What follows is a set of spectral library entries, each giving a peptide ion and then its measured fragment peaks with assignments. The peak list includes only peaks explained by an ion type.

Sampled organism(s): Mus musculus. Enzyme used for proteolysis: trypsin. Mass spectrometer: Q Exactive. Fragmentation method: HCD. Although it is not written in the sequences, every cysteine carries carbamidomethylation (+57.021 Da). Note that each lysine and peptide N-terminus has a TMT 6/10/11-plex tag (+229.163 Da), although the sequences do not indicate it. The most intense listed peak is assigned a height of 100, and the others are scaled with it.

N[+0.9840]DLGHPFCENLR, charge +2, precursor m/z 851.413
110.072;18 <immonium H>
112.087;3 <immonium R-NH3>
120.081;3 <immonium F>
158.093;5 <y1-NH3>
175.119;27 <y1>
217.134;6 <internal PF-CO>
230.170;52 <whole tag>
235.119;3 <internal HP>
245.129;5 <internal PF>
288.204;5 <y2>
290.081;4 <internal CE>
345.197;100 <b1>
385.220;6 <y3-NH3>
402.246;14 <y3>
404.125;5 <internal CEN>
405.159;7 <internal PFC>
442.214;4 <b2-H2O>
460.225;45 <b2>
534.203;8 <internal PFCE>
545.313;4 <a3>
573.308;8 <b3>
602.336;3 <a4>
630.330;18 <b4>
648.245;5 <internal PFCEN>
691.318;3 <y5>
739.394;18 <a5>
761.328;4 <internal PFCENL>
767.388;21 <b5>
838.388;3 <y6>
842.411;3 <precursor-H2O^2+>
842.913;4 <precursor-H2O^2+ 13C>
918.419;6 <y7-NH3>
935.440;30 <y7>
1072.497;4 <y8>
1129.523;5 <y9>
1242.607;17 <y10>
1340.606;3 <y11-NH3>
1357.631;17 <y11>
How sure: 0.99